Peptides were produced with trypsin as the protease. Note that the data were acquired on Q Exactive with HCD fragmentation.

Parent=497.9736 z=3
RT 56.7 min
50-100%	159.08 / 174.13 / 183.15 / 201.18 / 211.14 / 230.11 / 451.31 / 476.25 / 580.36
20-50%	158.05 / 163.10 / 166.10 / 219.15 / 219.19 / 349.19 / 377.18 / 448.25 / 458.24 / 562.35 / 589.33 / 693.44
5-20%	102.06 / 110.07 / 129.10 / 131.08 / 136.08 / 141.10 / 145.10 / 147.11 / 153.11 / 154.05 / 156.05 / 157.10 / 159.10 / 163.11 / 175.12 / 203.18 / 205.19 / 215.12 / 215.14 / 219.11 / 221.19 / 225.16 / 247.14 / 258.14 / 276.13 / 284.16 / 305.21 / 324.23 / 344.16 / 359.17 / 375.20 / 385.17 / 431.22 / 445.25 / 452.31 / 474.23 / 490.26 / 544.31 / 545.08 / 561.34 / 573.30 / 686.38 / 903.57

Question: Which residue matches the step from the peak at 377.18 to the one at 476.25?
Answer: The spacing of 99.07 matches valine (V), whose residue mass is 99.07.

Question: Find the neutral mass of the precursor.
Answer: M = (m/z − 1.00728) × 3 = 1490.899 Da.

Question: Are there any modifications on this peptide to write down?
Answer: Yes. Modification list: an iTRAQ 8-plex tag on K11.

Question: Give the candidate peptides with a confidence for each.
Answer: TGAFVIPLLEK(+304.21), probability 0.99

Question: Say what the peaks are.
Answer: 102.06 [imm(E)]; 131.08 [a2]; 159.08 [b2]; 230.11 [b3]; 276.13 [int GAF]; 305.21 [cleaved tag]; 324.23 [int IPL]; 349.19 [a4]; 359.17 [b4-18]; 375.20 [int GAFV]; 377.18 [b4]; 448.25 [a5]; 451.31 [y1]; 458.24 [b5-18]; 476.25 [b5]; 561.34 [a6]; 562.35 [y2-18]; 580.36 [y2]; 589.33 [b6]; 686.38 [b7]; 693.44 [y3]; 903.57 [y5]